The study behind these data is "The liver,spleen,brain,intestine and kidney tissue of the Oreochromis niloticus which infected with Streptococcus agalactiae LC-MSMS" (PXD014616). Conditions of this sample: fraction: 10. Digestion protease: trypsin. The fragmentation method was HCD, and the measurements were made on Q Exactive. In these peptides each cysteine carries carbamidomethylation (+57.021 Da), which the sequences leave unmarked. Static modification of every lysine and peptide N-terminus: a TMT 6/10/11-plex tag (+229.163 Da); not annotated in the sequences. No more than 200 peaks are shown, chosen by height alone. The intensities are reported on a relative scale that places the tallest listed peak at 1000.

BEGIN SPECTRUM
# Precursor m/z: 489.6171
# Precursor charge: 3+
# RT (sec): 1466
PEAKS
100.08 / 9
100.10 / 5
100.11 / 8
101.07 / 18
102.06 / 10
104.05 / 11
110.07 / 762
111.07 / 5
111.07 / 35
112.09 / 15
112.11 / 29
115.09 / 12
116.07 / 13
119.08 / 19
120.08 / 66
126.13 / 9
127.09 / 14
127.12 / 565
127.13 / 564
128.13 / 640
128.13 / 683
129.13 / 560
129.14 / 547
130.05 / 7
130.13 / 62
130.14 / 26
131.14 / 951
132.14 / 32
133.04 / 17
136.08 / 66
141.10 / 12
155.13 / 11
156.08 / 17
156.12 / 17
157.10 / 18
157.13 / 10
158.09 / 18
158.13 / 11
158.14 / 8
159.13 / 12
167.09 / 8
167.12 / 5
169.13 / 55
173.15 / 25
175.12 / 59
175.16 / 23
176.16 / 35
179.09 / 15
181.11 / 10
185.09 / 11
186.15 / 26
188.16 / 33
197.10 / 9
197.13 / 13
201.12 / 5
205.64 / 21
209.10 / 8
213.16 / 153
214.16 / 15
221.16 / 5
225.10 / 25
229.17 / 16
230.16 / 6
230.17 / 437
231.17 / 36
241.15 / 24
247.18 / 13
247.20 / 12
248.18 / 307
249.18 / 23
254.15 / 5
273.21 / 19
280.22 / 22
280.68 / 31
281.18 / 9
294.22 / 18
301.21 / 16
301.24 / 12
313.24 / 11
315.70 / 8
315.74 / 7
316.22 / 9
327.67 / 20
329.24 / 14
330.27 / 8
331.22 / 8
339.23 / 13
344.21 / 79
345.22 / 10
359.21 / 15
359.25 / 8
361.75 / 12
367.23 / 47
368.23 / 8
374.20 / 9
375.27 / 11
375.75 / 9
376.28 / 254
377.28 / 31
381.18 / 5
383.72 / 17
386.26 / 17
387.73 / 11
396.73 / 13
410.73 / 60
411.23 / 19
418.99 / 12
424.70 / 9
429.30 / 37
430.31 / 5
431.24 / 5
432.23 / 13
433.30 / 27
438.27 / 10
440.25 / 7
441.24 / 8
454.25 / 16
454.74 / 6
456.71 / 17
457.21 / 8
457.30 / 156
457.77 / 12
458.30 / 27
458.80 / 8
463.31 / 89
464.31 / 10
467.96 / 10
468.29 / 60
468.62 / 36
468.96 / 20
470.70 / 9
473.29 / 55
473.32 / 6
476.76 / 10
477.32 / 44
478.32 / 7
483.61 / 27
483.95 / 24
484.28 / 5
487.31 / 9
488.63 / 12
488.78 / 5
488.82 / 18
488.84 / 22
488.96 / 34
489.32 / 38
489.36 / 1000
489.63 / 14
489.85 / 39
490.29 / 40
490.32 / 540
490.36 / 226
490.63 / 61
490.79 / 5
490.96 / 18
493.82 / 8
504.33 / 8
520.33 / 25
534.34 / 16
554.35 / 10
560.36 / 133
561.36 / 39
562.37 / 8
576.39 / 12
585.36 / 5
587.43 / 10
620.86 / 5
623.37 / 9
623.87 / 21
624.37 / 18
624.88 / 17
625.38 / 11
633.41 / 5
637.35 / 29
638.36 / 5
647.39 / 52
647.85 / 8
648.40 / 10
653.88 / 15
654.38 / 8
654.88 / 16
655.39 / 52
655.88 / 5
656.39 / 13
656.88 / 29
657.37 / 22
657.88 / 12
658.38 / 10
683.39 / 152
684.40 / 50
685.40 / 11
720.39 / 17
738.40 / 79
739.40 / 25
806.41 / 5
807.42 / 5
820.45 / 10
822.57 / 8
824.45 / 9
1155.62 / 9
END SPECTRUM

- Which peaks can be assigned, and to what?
  376.28 = y1, 463.31 = y2, 560.36 = y3, 280.68 = y3^2, 647.39 = y4, 344.21 = b1, 457.30 = b2, 554.35 = b3, 683.39 = b4, 820.45 = b5, 410.73 = b5^2, 454.25 = b6^2, 359.25 = y1-NH3, 383.72 = y5-H2O^2, 316.22 = a1, 429.30 = a2, 655.39 = a4, 483.61 = parent-H2O^3, 157.10 = SP-CO internal, 185.09 = SP internal, 197.10 = HS-CO internal, 225.10 = HS internal, 102.06 = imm. E, 110.07 = imm. H, 230.17 = tag ion, 126.13 = reporter, 127.12 = reporter, 127.13 = reporter, 128.13 = reporter, 128.13 = reporter, 129.13 = reporter, 129.14 = reporter, 130.13 = reporter, 130.14 = reporter, 131.14 = reporter, 111.07 = imm. H 13C, 132.14 = reporter 13C, 231.17 = tag ion 13C, 281.18 = y3^2 13C, 345.22 = b1 13C, 377.28 = y1 13C, 411.23 = b5^2 13C, 430.31 = a2 13C, 454.74 = b6^2 13C, 458.30 = b2 13C, 464.31 = y2 13C, 483.95 = parent-H2O^3 13C, 484.28 = parent-H2O^3 13C2, 561.36 = y3 13C, 562.37 = y3 13C2, 648.40 = y4 13C, 684.40 = b4 13C, 685.40 = b4 13C2

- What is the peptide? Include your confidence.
  NLPEHSPSK
Match probability: 99%

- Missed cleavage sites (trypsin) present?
  None were missed.

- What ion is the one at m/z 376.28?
  Ion y1 is the peak at m/z 376.28: the last residue (K), charge 1+.

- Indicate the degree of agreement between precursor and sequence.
  By calculation the m/z is 489.6171, which means an error of 0.0 ppm.

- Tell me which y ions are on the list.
  y1, y2, y3 and y4.